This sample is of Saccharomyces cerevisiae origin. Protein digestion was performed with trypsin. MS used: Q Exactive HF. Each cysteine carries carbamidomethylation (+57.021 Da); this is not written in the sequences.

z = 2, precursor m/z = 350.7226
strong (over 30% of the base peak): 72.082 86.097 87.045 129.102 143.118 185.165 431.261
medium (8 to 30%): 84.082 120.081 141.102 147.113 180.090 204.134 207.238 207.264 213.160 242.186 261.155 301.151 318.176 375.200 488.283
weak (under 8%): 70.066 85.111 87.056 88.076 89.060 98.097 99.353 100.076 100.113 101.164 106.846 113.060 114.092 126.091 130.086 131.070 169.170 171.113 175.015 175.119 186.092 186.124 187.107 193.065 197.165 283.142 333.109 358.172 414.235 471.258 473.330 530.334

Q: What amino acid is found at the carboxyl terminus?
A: K, that is, lysine.

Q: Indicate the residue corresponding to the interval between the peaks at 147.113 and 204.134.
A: The peaks are 57.021 apart, matching glycine (G) with residue mass 57.021.

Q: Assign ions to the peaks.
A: internal IG-CO (143.118) | immonium L/I (86.097) | a2 (185.165) | immonium V (72.082) | y1-H2O (129.102) | y4 (431.261) | y2 (204.134) | a3 (242.186) | immonium K-NH3 (84.082) | b2 (213.160) | y5 (488.283) | y1 (147.113) | y4-NH3 (414.235) | y2-H2O (186.124) | y5-NH3 (471.258) | y1-NH3 (130.086) | internal IG (171.113) | y2-NH3 (187.107)

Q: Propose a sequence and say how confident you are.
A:
- VIGVQGK [0.85]
- none of these [0.15]